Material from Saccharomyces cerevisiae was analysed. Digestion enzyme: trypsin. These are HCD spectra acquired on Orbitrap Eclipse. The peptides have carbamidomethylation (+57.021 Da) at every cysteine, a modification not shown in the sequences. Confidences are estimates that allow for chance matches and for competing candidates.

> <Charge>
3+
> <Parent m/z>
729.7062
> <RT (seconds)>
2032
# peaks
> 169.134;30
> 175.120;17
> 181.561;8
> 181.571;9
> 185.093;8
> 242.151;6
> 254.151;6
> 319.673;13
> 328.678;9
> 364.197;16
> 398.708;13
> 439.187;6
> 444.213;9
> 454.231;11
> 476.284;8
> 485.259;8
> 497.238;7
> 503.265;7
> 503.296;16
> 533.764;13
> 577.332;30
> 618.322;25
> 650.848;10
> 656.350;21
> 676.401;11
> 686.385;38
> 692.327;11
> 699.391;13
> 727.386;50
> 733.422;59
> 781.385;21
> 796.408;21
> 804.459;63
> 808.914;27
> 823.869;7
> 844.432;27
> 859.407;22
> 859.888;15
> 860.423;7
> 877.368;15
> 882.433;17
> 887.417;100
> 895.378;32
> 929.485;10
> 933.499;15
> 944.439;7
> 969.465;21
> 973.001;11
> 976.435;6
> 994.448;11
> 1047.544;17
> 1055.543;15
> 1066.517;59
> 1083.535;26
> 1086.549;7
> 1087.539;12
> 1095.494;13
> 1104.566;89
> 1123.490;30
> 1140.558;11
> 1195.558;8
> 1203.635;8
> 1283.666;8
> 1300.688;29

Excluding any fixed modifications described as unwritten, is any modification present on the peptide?
Yes. Reportable: acetylation on K6.

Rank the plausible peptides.
1) RGGQSK[+42.0106]ACPVGNEAGVTTSLR, confident

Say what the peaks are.
175.120 is y1; 476.284 is y4; 577.332 is y5; 676.401 is y6; 733.422 is y7; 804.459 is y8; 933.499 is y9; 1047.544 is y10; 1104.566 is y11; 1203.635 is y12; 1300.688 is y13; 650.848 is y13(2+); 656.350 is b6; 328.678 is b6(2+); 727.386 is b7; 364.197 is b7(2+); 887.417 is b8; 444.213 is b8(2+); 1083.535 is b10; 1140.558 is b11; 692.327 is b13(2+); 1086.549 is y11-H2O; 1087.539 is y11-NH3; 1283.666 is y13-NH3; 319.673 is b6-H2O(2+); 1066.517 is b10-NH3; 533.764 is b10-NH3(2+); 699.391 is a7; 1055.543 is a10; 242.151 is int. K[+42.0106]A; 254.151 is int. PVG; 497.238 is int. PVGNE